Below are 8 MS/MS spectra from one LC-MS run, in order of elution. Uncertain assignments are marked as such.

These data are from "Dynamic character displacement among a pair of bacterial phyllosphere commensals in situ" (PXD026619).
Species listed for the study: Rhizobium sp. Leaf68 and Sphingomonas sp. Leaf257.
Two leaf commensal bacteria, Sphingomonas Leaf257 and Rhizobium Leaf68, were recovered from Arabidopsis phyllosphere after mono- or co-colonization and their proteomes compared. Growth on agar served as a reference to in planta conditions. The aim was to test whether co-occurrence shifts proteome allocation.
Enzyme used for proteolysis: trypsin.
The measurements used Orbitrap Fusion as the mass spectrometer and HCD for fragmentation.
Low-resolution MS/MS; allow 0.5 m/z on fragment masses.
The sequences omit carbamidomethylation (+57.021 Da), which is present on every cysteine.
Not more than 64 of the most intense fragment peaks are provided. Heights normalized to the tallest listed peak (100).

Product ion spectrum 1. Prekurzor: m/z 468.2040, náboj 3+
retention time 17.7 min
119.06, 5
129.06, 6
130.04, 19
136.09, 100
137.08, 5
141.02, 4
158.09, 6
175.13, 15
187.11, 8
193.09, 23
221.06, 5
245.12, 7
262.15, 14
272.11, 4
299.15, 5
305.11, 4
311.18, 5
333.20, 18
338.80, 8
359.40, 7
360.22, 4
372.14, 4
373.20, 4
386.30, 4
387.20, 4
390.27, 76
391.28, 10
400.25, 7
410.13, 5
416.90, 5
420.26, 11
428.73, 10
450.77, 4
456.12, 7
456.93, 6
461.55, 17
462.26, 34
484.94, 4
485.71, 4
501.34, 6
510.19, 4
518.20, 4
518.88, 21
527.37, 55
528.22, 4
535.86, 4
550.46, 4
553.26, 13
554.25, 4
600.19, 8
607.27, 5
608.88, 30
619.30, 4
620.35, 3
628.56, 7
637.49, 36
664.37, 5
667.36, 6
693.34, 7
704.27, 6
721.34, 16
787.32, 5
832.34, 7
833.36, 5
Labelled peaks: 175.13 is y1 +R, 262.15 is y2 +S, 333.20 is y3 +A, 390.27 is y4 +G, 553.26 is y5 +Y, 667.36 is y6 +N, 527.37 is y9++ +DRD, 608.88 is y10++ +Y, 637.49 is y11++ +G, 187.11 is b2 +Q[+0.9840]G, 535.86 is b9++, 245.12 is y2-NH3, 832.34 is b7-H2O, 462.26 is prec-H2O+++, 136.09 is immonium Y, 391.28 is y4 M+1, 554.25 is y5 M+1
What it could be: {"Q[+0.9840]GYDRDNYGASR": 0.85}
Residues the ladder does not order: D4-D6

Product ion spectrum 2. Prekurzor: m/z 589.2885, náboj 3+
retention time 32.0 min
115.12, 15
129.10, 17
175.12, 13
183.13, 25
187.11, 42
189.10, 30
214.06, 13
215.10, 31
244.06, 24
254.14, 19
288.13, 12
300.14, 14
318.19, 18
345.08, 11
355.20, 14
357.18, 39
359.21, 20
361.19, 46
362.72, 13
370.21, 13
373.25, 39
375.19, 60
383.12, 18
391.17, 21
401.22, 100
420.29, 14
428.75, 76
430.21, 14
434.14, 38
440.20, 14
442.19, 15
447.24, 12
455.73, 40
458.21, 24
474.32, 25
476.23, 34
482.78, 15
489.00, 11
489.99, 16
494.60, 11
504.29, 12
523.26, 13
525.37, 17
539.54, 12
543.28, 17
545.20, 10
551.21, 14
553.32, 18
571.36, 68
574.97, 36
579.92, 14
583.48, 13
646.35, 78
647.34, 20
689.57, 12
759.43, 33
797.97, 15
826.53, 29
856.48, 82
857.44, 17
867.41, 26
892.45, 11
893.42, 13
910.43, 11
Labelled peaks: 175.12 is y1 +R, 288.13 is y2 +I, 359.21 is y3 +A, 474.32 is y4 +D, 646.35 is y6 +GD, 759.43 is y7 +L, 856.48 is y8 +P, 428.75 is y8++, 797.97 is y15++, 826.53 is y16++ +G, 115.12 is b1 +[+43.0058]-A, 362.72 is b7++, 391.17 is b8++ +G, 910.43 is b9 +E, 455.73 is b9++, 504.29 is b10++ +P, 370.21 is b4-H2O, 583.48 is prec-H2O+++, 647.34 is y6 M+1, 857.44 is y8 M+1
What it could be: {"[+43.0058]-AGSEKAHGEPLGDDAIR": 0.75}

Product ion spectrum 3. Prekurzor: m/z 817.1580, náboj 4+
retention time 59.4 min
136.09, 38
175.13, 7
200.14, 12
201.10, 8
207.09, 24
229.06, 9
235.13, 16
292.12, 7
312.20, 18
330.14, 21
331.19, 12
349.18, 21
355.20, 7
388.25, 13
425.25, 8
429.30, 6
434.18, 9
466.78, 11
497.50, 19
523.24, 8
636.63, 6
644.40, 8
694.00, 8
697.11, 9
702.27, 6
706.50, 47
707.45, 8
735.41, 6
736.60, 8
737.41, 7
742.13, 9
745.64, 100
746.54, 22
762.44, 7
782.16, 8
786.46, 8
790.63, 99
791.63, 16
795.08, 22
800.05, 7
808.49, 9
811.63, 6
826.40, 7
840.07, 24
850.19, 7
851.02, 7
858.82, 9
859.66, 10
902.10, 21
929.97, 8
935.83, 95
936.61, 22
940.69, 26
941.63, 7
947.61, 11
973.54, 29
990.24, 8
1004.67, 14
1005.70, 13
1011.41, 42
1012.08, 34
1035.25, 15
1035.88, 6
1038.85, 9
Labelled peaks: 175.13 is y1 +R, 388.25 is y3 +GR, 697.11 is y12++, 745.64 is y13++ +P, 795.08 is y14++ +V, 858.82 is y15++ +Q, 940.69 is y16++ +Y, 990.24 is y17++ +V, 902.10 is y24+++, 935.83 is y25+++ +T, 973.54 is y26+++ +I, 1011.41 is y27+++ +N, 1035.25 is y28+++ +A, 235.13 is b2 +YA, 349.18 is b3 +N, 644.40 is b12++, 694.00 is b13++ +V, 850.19 is y15-H2O++, 207.09 is a2, 136.09 is immonium Y
What it could be: {"YANITNRPGANDVYQVPQNASYNIVN[+0.9840]GRR": 0.75, "YANITNRPGANDVYQVPQN[+0.9840]ASYNIVNGRR": 0.10, "YANITNRPGANDVYQVPQNASYN[+0.9840]IVNGRR": 0.10}

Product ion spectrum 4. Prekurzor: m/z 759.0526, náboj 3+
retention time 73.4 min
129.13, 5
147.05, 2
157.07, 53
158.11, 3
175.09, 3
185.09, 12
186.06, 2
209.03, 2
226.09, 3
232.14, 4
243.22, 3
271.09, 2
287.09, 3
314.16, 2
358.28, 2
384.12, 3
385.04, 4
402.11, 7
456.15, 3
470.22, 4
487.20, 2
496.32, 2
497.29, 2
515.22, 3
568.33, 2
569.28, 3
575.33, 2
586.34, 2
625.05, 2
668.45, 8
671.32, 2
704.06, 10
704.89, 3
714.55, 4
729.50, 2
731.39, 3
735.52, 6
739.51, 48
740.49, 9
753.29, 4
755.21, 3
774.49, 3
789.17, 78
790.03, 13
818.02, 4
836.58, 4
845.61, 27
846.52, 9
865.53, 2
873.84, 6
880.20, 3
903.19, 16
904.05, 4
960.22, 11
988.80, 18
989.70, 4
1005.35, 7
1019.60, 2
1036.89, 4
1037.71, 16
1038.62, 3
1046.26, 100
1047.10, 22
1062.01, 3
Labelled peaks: 175.09 is y1 +R, 232.14 is y2 +G, 625.05 is y11++, 668.45 is y12++ +S, 704.06 is y13++ +A, 739.51 is y14++ +A, 789.17 is y15++ +V, 845.61 is y16++ +I, 903.19 is y17++ +D, 960.22 is y18++ +N, 988.80 is y19++ +G, 1046.26 is y20++ +N[+0.9840], 185.09 is b2 +AI, 586.34 is b6, 568.33 is b6-H2O, 569.28 is b6-NH3, 157.07 is a2 or y1-H2O
What it could be: {"AIN[+0.9840]GNDIVAASVLSGNRNFEGR": 0.80, "AINGN[+0.9840]DIVAASVLSGNRNFEGR": 0.15}

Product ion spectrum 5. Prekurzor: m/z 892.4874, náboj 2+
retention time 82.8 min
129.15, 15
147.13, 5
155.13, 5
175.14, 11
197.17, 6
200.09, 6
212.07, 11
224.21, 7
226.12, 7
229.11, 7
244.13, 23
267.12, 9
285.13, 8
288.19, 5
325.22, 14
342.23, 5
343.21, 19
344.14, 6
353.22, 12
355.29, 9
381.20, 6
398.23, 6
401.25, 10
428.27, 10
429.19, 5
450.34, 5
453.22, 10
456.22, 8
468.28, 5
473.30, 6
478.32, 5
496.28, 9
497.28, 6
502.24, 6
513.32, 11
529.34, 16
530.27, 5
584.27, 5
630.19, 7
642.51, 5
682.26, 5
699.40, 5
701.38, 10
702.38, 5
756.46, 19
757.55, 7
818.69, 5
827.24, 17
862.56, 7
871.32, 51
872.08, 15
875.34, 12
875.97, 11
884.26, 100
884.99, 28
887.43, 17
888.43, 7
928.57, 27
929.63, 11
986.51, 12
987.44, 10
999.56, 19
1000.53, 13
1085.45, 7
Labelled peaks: 175.14 is y1 +R, 288.19 is y2 +I, 401.25 is y3 +L, 529.34 is y5 +GA, 642.51 is y6 +I, 756.46 is y7 +N, 871.32 is y8 +D, 928.57 is y9 +G, 999.56 is y10 +A, 285.13 is b2 +[+43.0058]-KL, 398.23 is b3 +L, 513.32 is b4 +D, 267.12 is b2-H2O, 381.20 is b3-NH3, 496.28 is b4-NH3, 530.27 is y5 M+1, 929.63 is y9 M+1, 1000.53 is y10 M+1
What it could be: {"[+43.0058]-KLLDSGQAGDNIGALIR": 0.75}

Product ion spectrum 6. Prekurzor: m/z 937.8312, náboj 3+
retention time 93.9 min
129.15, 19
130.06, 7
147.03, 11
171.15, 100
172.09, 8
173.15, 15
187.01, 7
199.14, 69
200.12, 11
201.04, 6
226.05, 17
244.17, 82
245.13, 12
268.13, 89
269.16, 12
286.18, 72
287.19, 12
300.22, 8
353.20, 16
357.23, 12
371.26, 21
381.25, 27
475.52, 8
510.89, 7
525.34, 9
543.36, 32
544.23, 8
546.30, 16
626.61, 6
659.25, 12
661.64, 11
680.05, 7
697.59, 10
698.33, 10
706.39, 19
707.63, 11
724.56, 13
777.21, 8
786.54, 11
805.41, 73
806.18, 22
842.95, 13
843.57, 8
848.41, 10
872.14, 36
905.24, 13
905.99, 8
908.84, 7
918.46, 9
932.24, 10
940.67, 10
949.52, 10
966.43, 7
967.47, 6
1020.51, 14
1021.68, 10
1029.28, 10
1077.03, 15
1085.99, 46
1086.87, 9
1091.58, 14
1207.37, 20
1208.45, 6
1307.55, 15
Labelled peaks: -
What it could be: no confident match

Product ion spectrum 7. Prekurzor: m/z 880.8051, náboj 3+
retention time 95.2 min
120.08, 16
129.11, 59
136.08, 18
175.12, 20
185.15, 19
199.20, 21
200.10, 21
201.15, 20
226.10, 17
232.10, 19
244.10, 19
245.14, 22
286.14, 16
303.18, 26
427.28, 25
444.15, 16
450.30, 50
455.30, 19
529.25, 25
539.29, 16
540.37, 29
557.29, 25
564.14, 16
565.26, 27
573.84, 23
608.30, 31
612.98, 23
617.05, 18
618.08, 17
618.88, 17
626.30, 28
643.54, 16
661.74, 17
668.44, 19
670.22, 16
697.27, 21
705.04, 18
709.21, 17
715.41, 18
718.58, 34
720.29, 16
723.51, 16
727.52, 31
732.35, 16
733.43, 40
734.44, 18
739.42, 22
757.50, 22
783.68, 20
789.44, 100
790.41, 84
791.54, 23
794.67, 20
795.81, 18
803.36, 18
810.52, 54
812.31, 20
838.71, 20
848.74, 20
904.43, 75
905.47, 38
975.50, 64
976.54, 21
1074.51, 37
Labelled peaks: 175.12 is y1 +R, 232.10 is y2 +G, 303.18 is y3 +A, 450.30 is y4 +F, 565.26 is y5 +N[+0.9840], 733.43 is y7 +PA, 790.41 is y8 +G, 904.43 is y9 +N, 975.50 is y10 +A, 1074.51 is y11 +V, 136.08 is b3++ +AAK, 810.52 is b8, 727.52 is b15++, 286.14 is y3-NH3, 715.41 is y7-H2O, 718.58 is b15-H2O++, 120.08 is immonium F, 734.44 is y7 M+1, 791.54 is y8 M+1, 905.47 is y9 M+1, 976.54 is y10 M+1
What it could be: {"AAKPTLDLPTSSALSIVANGPAN[+0.9840]FAGR": 0.60, "AAKPTLDLPTSSALSIVAN[+0.9840]GPANFAGR": 0.35}

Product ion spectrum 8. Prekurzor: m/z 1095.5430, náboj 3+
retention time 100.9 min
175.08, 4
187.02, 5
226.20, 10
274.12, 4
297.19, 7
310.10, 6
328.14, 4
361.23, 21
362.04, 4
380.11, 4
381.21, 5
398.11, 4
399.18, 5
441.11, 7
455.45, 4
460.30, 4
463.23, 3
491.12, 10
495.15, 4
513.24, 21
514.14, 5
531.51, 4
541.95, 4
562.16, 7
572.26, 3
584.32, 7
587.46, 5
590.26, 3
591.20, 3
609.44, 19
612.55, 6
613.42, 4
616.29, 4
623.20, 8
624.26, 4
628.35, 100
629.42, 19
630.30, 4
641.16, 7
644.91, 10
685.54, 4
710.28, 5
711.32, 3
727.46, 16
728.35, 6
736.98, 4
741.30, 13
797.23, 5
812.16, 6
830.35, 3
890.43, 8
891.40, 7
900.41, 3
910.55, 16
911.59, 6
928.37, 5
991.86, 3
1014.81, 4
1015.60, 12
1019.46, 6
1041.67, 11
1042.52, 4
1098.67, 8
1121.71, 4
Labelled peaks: 274.12 is y2 +VR, 361.23 is y3 +S, 460.30 is y4 +V, 628.35 is y6 +PA, 727.46 is y7 +V, 890.43 is y8 +Y, 1019.46 is y9 +E, 609.44 is y11++ +PT, 644.91 is y12++ +A, 441.11 is b3 +[+43.0058]-MHE, 641.16 is b5 +TV, 928.37 is b8 +SSL, 1098.67 is b10 +LG, 741.30 is b14++, 513.24 is y5-H2O, 623.20 is b5-H2O, 910.55 is b8-H2O, 1041.67 is y20-H2O++ or b9, 362.04 is y3 M+1, 514.14 is y5-H2O M+1, 629.42 is y6 M+1, 911.59 is b8-H2O M+1
What it could be: {"[+43.0058]-MHETVSSLLGSAPQATDVEAPTEYVPAVSVR": 0.90}
Residues the ladder does not order: M1-E3, T4-V5, S6-L8, L9-G10, S11-Q14, A15-E19, P21-T22, P26-A27, V30-R31